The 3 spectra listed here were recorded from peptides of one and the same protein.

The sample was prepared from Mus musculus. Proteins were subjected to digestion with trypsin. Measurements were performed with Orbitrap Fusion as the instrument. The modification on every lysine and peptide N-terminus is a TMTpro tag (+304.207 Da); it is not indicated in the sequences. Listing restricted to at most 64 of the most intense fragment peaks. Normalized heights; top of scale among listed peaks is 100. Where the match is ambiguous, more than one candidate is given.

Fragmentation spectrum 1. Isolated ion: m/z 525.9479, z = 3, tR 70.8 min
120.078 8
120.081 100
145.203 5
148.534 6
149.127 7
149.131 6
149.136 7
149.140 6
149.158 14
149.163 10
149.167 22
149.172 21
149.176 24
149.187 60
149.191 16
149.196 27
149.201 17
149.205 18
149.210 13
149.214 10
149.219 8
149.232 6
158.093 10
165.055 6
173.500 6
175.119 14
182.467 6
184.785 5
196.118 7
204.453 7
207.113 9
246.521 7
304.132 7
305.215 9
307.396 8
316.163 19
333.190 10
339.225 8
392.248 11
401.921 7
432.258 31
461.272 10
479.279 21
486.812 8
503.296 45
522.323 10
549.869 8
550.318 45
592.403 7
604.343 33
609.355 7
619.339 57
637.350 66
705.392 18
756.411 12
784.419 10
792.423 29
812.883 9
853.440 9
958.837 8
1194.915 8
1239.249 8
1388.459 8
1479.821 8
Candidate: SSASFSTTAVSAR
P(correct): 0.99
Runners-up: none in contention
Annotated peaks: imm F = 120.081; b4 = 637.350; b4-18 = 619.339; y5 = 503.296; b3 = 550.318; y6 = 604.343; y4 = 432.258; y8 = 792.423; b2 = 479.279; y3-17 = 316.163; y7 = 705.392; y1 = 175.119; b1 = 392.248; b5 = 784.419; b2-18 = 461.272; y3 = 333.190; a3 = 522.323; y1-17 = 158.093; b6-18 = 853.440; cleaved tag = 305.215; a4 = 609.355

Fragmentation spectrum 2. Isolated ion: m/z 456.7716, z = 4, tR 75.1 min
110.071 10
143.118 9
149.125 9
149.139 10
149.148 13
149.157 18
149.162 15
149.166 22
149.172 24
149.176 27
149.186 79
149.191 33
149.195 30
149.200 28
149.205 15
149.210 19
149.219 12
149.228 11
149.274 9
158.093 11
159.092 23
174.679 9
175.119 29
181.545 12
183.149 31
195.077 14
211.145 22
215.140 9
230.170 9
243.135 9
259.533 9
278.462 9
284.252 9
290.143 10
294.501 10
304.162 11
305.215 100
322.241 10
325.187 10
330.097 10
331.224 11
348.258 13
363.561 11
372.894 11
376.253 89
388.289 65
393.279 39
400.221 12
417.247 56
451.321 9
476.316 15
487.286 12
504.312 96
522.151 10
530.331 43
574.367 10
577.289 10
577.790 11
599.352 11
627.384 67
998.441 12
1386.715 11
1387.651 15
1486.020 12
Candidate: AQM[Oxidation]KNPILER
P(correct): 0.99
Runners-up: none in contention
Annotated peaks: cleaved tag = 305.215; b2 = 504.312; b1 = 376.253; y5 = 627.384; y3 = 417.247; y4 = 530.331; y1 = 175.119; a2 = 476.316; a1 = 348.258; b2-17 = 487.286; y3-17 = 400.221; b5(2+) = 599.352; y1-17 = 158.093; y2 = 304.162; int NPI = 325.187

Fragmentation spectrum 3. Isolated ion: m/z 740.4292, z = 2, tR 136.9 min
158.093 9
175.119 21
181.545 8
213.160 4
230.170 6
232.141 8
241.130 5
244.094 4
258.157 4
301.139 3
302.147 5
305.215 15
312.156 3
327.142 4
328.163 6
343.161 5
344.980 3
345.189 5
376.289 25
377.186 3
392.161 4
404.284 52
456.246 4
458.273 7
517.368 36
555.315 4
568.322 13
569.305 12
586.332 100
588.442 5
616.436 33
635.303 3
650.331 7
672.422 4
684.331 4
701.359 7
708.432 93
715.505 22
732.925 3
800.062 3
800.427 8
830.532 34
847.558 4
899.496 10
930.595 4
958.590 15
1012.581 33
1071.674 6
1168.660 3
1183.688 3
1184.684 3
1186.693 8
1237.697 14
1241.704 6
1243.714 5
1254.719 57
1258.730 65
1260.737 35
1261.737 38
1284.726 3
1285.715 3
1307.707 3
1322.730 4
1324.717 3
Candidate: VLVVDQLSM[Oxidation]R
P(correct): 0.99
Runners-up: none in contention
Annotated peaks: y5-64 = 586.332; p-64(2+) = 708.432; b1 = 404.284; b2 = 517.368; b5 = 830.532; y9-64 = 1012.581; b3 = 616.436; a1 = 376.289; b4 = 715.505; y1 = 175.119; b6 = 958.590; cleaved tag = 305.215; y8-64 = 899.496; y1-17 = 158.093; y7-64 = 800.427; y5 = 650.331; y6-64 = 701.359; y4-64 = 458.273; b7 = 1071.674; y3-64 = 345.189; a3 = 588.442; int VDQ = 343.161; y3-17 = 392.161; int VDQL = 456.246; y2-64 = 258.157; a6 = 930.595

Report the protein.
Syntaxin-binding protein 1 (Stxbp1, O08599).

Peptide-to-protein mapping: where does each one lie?
VLVVDQLSMR (30-39), AQMKNPILER (162-171), SSASFSTTAVSAR (506-518).

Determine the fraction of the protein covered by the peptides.
Sequence coverage: 33/594 residues, 6%.